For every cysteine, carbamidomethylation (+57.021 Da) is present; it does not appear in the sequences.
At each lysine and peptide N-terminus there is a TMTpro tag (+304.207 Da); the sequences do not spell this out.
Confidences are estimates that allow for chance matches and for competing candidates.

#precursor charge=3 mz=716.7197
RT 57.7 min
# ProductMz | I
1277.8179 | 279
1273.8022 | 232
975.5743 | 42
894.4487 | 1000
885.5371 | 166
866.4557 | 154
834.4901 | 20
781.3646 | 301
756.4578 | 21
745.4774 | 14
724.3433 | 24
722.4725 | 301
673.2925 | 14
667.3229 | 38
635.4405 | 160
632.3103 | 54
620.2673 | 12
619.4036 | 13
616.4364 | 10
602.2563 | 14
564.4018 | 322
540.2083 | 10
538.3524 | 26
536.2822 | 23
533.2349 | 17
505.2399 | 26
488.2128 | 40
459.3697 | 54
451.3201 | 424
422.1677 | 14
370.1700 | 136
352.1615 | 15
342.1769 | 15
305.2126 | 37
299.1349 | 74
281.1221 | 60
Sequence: ACMGGLPSNAYSAIK
Assignment confidence: secure, 99%
Mods: only the fixed ones; Precursor error: +0.4 ppm; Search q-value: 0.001; Protein: Cathepsin F (CTSF, Q9UBX1); Residues: 332-346; Protein's organism: Homo sapiens; Observed mass: 2147.137 Da
Fragment matches:
451.3201  y1
564.4018  y2
635.4405  y3
722.4725  y4
885.5371  y5
536.2822  b2
667.3229  b3
724.3433  b4
781.3646  b5
894.4487  b6
866.4557  a6
281.1221  int PSN-H2O
299.1349  int PSN
370.1700  int PSNA
533.2349  int PSNAY
620.2673  int PSNAYS
305.2126  cleaved tag

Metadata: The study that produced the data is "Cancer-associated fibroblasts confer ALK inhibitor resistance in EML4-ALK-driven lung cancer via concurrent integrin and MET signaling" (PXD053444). The analysed material came from Homo sapiens. Sample conditions: run type: fraction series; extract: whole proteome (no phospho-enrichment); tmt channels: vehicle (DMSO) or ALK inhibitor (AL1), monoculture or coculture with fibroblasts, 4 replicates each; fraction: 20. Proteolysis: trypsin. Instrument | Q Exactive.